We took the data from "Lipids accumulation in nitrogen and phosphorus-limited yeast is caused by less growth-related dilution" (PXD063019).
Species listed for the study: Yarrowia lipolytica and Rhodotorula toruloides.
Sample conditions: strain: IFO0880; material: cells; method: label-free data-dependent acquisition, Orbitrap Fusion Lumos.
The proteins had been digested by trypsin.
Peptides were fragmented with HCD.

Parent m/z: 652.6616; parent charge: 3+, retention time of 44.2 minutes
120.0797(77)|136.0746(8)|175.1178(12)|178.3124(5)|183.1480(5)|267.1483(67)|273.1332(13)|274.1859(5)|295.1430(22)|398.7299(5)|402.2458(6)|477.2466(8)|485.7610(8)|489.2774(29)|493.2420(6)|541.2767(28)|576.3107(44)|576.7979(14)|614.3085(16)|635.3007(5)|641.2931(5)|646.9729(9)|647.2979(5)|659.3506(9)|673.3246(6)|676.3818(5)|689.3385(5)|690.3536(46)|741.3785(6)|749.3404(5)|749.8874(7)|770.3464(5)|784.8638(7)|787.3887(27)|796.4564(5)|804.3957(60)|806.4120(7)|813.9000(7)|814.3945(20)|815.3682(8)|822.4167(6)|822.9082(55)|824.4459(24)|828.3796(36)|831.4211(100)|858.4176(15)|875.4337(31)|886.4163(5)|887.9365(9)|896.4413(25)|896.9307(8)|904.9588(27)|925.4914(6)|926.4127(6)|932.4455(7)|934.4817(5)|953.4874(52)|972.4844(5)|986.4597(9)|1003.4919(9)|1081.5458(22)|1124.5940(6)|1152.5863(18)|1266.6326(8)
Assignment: FFYRPIEQANNSSQVR
How sure: near certain, 99%
Molecular formula: C87H130N26O26
Mass error: -1.0 ppm
Explained intensity: 76%
Bonds covered: 14 of 15
From protein: ATP-dependent DNA helicase II subunit 2 (KU80, A0A059XCF6)
Taxon: Rhodotorula toruloides
Stretches of unproven order: P5-I6
Ions assigned:
175.1178 → y1
274.1859 → y2
402.2458 → y3
489.2774 → y4
576.3107 → y5
690.3536 → y6
804.3957 → y7
875.4337 → y8
1003.4919 → y9
749.8874 → y13(2+)
831.4211 → y14(2+)
904.9588 → y15(2+)
295.1430 → b2
614.3085 → b4
824.4459 → b6
953.4874 → b7
477.2466 → b7(2+)
1081.5458 → b8
541.2767 → b8(2+)
1152.5863 → b9
576.7979 → b9(2+)
1266.6326 → b10
673.3246 → y6-NH3
986.4597 → y9-NH3
493.2420 → y9-H2O(2+)
741.3785 → y13-NH3(2+)
822.4167 → y14-H2O(2+)
822.9082 → y14-NH3(2+)
896.4413 → y15-NH3(2+)
267.1483 → a2
925.4914 → a7
1124.5940 → a9
120.0797 → Imm-F
136.0746 → Imm-Y